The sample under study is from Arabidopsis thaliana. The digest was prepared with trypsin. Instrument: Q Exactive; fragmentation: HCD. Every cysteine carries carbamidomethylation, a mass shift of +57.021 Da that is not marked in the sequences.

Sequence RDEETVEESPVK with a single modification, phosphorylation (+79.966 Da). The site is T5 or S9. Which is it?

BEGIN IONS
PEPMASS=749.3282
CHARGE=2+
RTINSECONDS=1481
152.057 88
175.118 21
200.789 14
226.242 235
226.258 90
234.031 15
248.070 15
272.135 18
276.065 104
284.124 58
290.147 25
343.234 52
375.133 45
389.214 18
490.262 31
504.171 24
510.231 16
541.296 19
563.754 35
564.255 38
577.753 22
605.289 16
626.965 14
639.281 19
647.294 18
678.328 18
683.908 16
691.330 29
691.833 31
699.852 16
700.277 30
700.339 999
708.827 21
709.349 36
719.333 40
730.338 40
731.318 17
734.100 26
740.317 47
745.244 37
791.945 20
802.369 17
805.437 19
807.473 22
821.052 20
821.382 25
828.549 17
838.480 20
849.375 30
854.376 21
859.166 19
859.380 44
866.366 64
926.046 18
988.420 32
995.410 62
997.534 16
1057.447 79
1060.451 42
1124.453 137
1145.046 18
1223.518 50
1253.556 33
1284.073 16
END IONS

The modification is placed on S9, which gives RDEETVEES(+79.97)PVK. When tested against b(6) at 730.338, b(7) at 859.380 and b(8) at 988.420, the placement at S9 holds and the placement at T5 does not.

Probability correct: 0.99
Annotated peaks:
| m/z | ion |
|---|---|
| 272.135 | b(2) |
| 343.234 | y(3) |
| 510.231 | y(4) |
| 541.296 | y(5)-H3PO4 |
| 577.753 | b(10)-H3PO4++ |
| 700.339 | prec-H3PO4++ |
| 730.338 | b(6) |
| 740.317 | prec-H2O++ |
| 849.375 | y(7)-H2O |
| 859.380 | b(7) |
| 988.420 | b(8) |
| 1057.447 | b(9)-H3PO4 |
| 1253.556 | b(11)-H3PO4 |